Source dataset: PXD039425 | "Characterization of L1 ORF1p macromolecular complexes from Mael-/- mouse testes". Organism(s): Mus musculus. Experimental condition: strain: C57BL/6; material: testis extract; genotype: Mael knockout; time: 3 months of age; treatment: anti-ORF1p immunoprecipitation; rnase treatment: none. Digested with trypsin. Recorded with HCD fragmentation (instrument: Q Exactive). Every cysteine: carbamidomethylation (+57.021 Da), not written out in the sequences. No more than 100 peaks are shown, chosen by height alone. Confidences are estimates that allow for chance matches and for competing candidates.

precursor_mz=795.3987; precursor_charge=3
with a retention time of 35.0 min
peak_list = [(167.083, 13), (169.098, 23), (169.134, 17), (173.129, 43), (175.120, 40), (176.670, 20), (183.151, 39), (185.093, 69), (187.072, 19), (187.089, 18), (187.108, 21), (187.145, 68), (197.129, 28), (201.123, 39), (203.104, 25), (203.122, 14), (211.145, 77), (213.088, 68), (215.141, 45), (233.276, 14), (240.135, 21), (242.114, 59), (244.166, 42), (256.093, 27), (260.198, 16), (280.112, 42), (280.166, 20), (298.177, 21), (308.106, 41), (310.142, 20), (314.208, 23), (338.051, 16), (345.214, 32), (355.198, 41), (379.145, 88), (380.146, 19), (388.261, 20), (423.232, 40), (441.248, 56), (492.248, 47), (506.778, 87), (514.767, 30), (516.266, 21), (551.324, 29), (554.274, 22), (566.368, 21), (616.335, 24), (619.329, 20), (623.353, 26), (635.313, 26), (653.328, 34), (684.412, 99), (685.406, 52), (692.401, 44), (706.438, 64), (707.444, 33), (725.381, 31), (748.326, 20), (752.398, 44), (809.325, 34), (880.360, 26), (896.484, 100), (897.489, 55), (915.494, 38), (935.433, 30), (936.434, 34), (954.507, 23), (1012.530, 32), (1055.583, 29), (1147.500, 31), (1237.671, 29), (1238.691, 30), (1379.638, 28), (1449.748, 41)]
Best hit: AN[Deamidated]ASICFAVPDPLMPDPSKQPK
ID confidence: leaning
Observed mass: 2383.174 Da
Fragment ions: 187.072 b2, 244.166 y2, 355.198 y3-NH3, 619.329 y11++, 684.412 y6, 725.381 y13++, 896.484 y8, 897.489 y8 M+1, 935.433 b9, 936.434 b9 M+1, 1147.500 b11, 1237.671 y11, 1449.748 y13